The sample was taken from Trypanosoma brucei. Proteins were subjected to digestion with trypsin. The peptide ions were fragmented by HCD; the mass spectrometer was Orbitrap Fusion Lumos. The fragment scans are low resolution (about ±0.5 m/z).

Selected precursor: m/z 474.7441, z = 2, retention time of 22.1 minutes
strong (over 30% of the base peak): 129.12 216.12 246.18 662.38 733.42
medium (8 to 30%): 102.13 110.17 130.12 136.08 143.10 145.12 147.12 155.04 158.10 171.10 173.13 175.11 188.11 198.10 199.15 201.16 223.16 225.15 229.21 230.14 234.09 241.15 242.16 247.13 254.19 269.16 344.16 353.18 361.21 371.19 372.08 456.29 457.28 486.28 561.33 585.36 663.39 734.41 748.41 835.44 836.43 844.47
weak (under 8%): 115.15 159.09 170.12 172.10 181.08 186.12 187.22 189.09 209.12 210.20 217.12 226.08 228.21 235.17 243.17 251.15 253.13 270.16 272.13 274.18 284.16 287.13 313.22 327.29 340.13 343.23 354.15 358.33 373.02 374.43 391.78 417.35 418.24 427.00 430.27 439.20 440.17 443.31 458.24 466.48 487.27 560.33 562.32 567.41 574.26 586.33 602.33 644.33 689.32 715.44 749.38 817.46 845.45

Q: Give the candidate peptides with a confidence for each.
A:
1. NTATSIDAR | 99%

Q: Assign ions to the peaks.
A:
175.11  y1
246.18  y2
361.21  y3
561.33  y5
662.38  y6
733.42  y7
216.12  b2
287.13  b3
158.10  y1-NH3
228.21  y2-H2O
343.23  y3-H2O
344.16  y3-NH3
456.29  y4-H2O
644.33  y6-H2O
715.44  y7-H2O
817.46  y8-NH3
198.10  b2-H2O
199.15  b2-NH3
269.16  b3-H2O
371.19  b4-NH3
188.11  a2
560.33  a6
457.28  y4-NH3 or b5-H2O
562.32  y5 13C
663.39  y6 13C
734.41  y7 13C

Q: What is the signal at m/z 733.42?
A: mz=733.42; ion=y7; description=the last 7 residues (ATSIDAR), charge 1+

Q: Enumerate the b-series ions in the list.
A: b2 and b3.

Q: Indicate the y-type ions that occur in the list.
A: y1, y2, y3, y5, y6 and y7.

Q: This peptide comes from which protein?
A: Mitochondrial SSU ribosomal protein (Tb11.02.0130, Q386Q7), residues 481 to 489.